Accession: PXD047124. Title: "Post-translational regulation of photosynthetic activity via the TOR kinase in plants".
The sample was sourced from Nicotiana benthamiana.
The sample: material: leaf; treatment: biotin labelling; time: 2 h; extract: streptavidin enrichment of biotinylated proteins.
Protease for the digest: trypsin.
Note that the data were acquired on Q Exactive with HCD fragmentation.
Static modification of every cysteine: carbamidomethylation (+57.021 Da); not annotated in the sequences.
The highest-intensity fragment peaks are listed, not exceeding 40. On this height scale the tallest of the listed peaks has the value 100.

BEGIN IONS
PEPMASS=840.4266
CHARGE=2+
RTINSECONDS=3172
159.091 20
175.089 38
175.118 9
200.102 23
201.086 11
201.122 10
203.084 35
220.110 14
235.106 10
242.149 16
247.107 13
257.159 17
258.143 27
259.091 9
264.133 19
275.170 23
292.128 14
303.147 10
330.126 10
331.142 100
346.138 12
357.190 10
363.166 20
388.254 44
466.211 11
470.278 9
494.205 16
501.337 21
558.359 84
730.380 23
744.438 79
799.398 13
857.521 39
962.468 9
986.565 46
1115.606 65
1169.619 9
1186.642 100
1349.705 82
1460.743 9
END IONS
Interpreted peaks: 159.091 (imm. W), 175.089 (a2), 200.102 (internal AQ), 201.086 (internal AE), 203.084 (b2), 235.106 (internal YA), 242.149 (internal LQ), 257.159 (y2-18), 258.143 (y2-17), 259.091 (internal EE), 264.133 (internal QY-28), 275.170 (y2), 292.128 (internal QY), 303.147 (a3), 330.126 (internal AEE), 331.142 (b3), 357.190 (internal LWG), 363.166 (internal AQY), 388.254 (y3), 466.211 (a4), 470.278 (internal LWGL), 494.205 (b4), 501.337 (y4), 558.359 (y5), 730.380 (y12-18(2+)), 744.438 (y6), 857.521 (y7), 986.565 (y8), 1115.606 (y9), 1169.619 (y10-17), 1186.642 (y10), 1349.705 (y11), 1460.743 (y12-17)
Proposed peptide: MAQYAEELWGLLQK, probability 99%
Error: -0.1 ppm; Matched intensity: 93%; Cleavages seen: 11 of 13; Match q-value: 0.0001; Measured neutral mass: 1678.839 Da; Order taken from the database: M1-A2, Q13-K14